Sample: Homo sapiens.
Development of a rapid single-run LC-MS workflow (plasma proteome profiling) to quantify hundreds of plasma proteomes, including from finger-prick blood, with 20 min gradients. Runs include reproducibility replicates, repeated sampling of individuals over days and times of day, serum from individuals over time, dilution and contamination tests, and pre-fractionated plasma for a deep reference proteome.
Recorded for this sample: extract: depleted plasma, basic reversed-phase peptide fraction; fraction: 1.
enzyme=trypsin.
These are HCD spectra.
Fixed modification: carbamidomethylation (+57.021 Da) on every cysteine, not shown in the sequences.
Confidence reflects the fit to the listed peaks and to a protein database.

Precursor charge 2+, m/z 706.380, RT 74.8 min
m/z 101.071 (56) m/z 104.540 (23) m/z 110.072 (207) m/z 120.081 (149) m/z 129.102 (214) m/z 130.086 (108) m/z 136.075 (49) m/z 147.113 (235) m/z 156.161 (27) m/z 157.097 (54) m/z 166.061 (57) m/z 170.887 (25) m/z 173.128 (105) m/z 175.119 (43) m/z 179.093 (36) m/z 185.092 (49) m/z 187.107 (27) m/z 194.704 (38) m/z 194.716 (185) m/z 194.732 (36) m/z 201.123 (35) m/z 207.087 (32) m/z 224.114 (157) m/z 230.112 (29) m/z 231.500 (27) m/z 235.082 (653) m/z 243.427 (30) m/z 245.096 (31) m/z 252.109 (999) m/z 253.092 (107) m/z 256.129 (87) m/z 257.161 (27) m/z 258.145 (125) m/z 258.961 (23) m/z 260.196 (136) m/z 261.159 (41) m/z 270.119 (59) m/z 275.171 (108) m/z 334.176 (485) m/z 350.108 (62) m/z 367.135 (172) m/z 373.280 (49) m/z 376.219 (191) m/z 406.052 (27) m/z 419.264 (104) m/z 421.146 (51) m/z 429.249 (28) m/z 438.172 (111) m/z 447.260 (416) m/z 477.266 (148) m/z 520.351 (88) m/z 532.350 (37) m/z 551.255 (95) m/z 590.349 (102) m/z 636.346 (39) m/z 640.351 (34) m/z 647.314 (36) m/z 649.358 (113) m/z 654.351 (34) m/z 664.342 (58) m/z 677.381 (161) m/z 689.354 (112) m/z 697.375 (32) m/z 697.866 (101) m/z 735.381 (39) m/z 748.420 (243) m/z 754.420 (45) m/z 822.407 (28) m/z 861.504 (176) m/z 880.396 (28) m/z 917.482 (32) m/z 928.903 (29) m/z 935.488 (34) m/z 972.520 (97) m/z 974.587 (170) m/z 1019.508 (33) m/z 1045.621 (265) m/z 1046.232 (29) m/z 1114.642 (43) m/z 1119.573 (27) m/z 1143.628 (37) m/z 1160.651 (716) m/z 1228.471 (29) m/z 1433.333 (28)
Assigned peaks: 252.109 -> b(2), 1160.651 -> y(11), 235.082 -> b(2)-NH3, 1045.621 -> y(10), 748.420 -> y(7), 147.113 -> y(1), 129.102 -> y(1)-H2O, 110.072 -> immonium H, 376.219 -> y(3), 861.504 -> y(8), 367.135 -> b(3), 974.587 -> y(9), 677.381 -> y(6), 224.114 -> a(2), 477.266 -> y(4), 258.145 -> y(2)-NH3, 649.358 -> y(12)++, 438.172 -> b(4), 130.086 -> y(1)-NH3, 275.171 -> y(2), 253.092 -> HN(+0.98) internal, 173.128 -> SL-CO internal, 590.349 -> y(5), 697.866 -> parent-NH3++, 551.255 -> b(5), 350.108 -> b(3)-NH3, 664.342 -> b(6), 101.071 -> immonium Q, 421.146 -> b(4)-NH3, 636.346 -> a(6), 735.381 -> b(7), 1143.628 -> y(11)-NH3, 647.314 -> b(6)-NH3, 201.123 -> SL internal, 935.488 -> b(9), 640.351 -> y(12)-H2O++, 1019.508 -> b(10)-NH3, 697.375 -> parent-H2O++, 917.482 -> b(9)-H2O, 230.112 -> TQ internal, 822.407 -> b(8), 1119.573 -> b(11)-H2O, 257.161 -> y(2)-H2O
Suggested sequence: NHN(+0.98)ALLASLTTQK - confident, 99%
PTMs: deamidation on N3
Chemical formula: C60H102N18O21
Intensity explained: 69%
Source protein: Attractin (ATRN, O75882)
Observed mass: 1410.745 Da
Order not fixed by the main ion series: none